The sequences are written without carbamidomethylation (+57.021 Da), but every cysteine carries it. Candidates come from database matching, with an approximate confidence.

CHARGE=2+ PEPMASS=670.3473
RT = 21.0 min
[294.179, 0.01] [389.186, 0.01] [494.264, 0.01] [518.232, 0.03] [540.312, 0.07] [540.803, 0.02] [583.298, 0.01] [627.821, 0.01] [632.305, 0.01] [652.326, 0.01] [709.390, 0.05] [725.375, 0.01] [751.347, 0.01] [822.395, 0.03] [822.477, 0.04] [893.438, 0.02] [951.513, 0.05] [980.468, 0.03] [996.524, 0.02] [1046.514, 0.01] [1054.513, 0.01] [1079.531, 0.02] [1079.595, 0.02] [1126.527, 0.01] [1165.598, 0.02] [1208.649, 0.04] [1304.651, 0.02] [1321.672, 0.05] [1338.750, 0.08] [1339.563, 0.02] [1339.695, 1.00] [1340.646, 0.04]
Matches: {"MEKEISKAEFK": 0.99}
Modifications: none
Precursor error: -3.9 ppm
Intensity explained: 74%
Bond coverage: 7 of 10
Measured neutral mass: 1338.680 Da
Order not shown by the fragments: S6-K7, A8-E9, F10-K11
Peak annotations: y2 (294.179), y4 (494.264), y6 (709.390), y7 (822.477), y8 (951.513), y9 (1079.595), y9++ (540.312), y10 (1208.649), b3 (389.186), b4 (518.232), b9 (1046.514), prec (1339.695)
Further peaks fit a co-eluting peptide: VYVSAGSSTNQTK/2 at m/z 671.33, with y8 (822.395), y9 (893.438), y10 (980.468), y11 (1079.531)

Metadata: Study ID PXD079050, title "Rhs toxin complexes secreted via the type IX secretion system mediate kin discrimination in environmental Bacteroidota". Sample organism: Chryseobacterium nematophagum. Digested with trypsin. Measured on timsTOF HT.